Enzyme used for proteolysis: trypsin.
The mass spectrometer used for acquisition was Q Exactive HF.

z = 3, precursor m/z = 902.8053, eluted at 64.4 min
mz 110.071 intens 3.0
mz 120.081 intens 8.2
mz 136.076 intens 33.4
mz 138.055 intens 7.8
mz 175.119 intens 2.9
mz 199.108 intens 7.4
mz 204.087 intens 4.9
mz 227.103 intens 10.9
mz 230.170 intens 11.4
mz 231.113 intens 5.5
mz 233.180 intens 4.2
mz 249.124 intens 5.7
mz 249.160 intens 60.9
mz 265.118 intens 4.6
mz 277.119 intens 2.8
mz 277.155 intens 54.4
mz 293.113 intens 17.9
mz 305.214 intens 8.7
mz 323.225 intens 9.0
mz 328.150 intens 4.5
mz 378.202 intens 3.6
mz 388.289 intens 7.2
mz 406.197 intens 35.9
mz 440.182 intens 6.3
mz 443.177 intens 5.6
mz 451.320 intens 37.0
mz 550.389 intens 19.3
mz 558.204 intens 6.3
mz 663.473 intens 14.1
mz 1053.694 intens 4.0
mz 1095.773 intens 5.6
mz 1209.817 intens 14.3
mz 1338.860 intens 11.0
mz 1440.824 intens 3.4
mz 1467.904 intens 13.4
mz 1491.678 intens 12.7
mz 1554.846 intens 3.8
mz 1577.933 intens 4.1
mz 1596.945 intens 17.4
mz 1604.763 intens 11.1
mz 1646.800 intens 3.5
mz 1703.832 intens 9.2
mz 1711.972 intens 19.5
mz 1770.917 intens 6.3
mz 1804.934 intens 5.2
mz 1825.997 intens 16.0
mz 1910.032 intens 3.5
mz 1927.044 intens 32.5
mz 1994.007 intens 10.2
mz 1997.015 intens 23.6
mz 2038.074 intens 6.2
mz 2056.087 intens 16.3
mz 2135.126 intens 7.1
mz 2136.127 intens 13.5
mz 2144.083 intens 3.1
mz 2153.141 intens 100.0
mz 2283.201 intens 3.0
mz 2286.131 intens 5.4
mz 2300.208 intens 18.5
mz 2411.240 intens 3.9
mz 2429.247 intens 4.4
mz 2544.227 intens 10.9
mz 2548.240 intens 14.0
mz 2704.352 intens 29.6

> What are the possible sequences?
IYEFPETDDEEENK[TMTpro]LVK[TMTpro] (0.99)

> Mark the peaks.
  120.081 immonium F
  136.076 immonium Y
  199.108 internal-PE-CO
  227.103 internal-PE
  249.124 internal-EF-CO
  249.160 a2
  265.118 internal-YE-CO
  277.119 internal-EF
  277.155 b2
  293.113 internal-YE
  305.214 cleaved tag
  328.150 internal-PET
  378.202 a3
  406.197 b3
  440.182 internal-YEF
  443.177 internal-PETD
  451.320 y1
  550.389 y2
  558.204 internal-PETDD
  663.473 y3
  1095.773 y4
  1209.817 y5
  1338.860 y6
  1467.904 y7
  1596.945 y8
  1711.972 y9
  1910.032 y11-H2O
  2136.127 y13-H2O
  2283.201 y14-H2O

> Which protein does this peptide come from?
Septin-7 (Septin7, Q9WVC0), residues 221 to 237; the same sequence is also encoded elsewhere (other genes: 4).

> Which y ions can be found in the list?
y1, y2, y3, y4, y5, y6, y7, y8 and y9.

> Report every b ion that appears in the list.
b2 and b3.

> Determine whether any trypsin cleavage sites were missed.
Cleavage did not occur after K14; the total is 1.